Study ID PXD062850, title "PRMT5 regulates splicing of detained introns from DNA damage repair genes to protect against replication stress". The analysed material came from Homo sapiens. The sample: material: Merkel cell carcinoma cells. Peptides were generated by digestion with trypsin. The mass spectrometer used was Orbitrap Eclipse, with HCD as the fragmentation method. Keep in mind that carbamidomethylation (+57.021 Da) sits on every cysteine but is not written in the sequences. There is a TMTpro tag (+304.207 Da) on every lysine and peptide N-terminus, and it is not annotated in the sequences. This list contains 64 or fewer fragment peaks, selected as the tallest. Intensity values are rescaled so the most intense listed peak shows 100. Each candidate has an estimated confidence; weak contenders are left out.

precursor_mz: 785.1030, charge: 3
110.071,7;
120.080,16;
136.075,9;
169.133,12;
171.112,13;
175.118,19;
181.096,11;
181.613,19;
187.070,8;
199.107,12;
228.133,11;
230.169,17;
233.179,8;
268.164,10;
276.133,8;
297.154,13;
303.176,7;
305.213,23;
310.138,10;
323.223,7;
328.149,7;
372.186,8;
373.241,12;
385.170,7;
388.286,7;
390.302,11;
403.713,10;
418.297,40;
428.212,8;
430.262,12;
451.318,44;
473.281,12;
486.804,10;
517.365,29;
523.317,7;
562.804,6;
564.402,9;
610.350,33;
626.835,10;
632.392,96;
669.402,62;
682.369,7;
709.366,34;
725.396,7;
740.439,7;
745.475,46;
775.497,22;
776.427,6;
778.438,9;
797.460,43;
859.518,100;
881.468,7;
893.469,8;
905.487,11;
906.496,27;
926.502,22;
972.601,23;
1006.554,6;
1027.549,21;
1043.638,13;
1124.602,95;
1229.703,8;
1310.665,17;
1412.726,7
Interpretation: LVDLNLAGEPTEGAPVAVQR, probability 0.99
Chemical formula: C97[13C]7H174N26[15N]2O33
Precursor mass error: -4.3 ppm
Intensity explained: 64%
Cleavages seen: 16 of 19
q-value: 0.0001
Residues the ladder does not order: G8-E9, P15-V16, A17-V18
Marked peaks: y1 (175.118) | y2 (303.176) | y4 (473.281) | y6 (669.402) | y7 (740.439) | y8 (797.460) | y9 (926.502) | y10 (1027.549) | y11 (1124.602) | y11^2 (562.804) | y13 (1310.665) | b1 (418.297) | b2 (517.365) | b3 (632.392) | b4 (745.475) | b5 (859.518) | b6 (972.601) | b7 (1043.638) | b9 (1229.703) | a1 (390.302) | VA internal (171.112) | PT-H2O internal (181.096) | GE internal (187.070) | PT internal (199.107) | LN internal (228.133) | APV internal (268.164) | EPT-H2O internal (310.138) | EPT internal (328.149) | GEPT internal (385.170) | intact tag (305.213)